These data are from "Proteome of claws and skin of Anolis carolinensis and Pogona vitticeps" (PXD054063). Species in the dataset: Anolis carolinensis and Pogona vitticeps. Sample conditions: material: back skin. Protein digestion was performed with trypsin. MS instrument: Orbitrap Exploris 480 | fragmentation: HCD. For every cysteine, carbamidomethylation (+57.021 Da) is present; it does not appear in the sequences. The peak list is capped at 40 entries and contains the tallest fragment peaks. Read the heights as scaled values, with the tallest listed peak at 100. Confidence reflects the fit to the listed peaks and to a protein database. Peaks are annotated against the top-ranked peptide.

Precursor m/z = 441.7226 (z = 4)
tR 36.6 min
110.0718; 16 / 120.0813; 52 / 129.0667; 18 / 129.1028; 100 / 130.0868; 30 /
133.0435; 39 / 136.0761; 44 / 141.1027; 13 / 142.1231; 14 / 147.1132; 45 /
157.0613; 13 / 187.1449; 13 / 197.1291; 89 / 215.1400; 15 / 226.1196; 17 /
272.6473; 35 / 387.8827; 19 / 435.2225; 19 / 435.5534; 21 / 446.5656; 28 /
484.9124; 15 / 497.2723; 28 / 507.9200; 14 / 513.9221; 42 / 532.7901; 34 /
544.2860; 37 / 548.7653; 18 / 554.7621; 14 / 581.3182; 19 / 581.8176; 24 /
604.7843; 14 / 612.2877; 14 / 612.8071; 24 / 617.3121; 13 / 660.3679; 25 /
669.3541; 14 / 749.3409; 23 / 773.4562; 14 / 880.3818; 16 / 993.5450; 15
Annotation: 147.11 y1 +K, 548.77 y8^2, 612.81 y9^2 +K, 669.35 y10^2 +L, 446.57 y10^3, 484.91 y11^3 +D, 513.92 y12^3 +S, 129.10 y1-H2O, 130.09 y1-NH3, 197.13 a2, 110.07 immonium H, 136.08 immonium Y
Best candidate: [Gln->pyro-Glu]-QLSDLKYHEDYNKK (0.90)
PTMs: cyclisation to pyroglutamate on the N-terminus
Elemental formula: C79H118N20O26
Precursor error: +4.9 ppm
Bond coverage: 6 of 13
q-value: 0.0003
Source protein: Nebulin isoform X1 (NEB, A0ABM5F1Q5)
Protein positions: 269-282
Taxon: Pogona vitticeps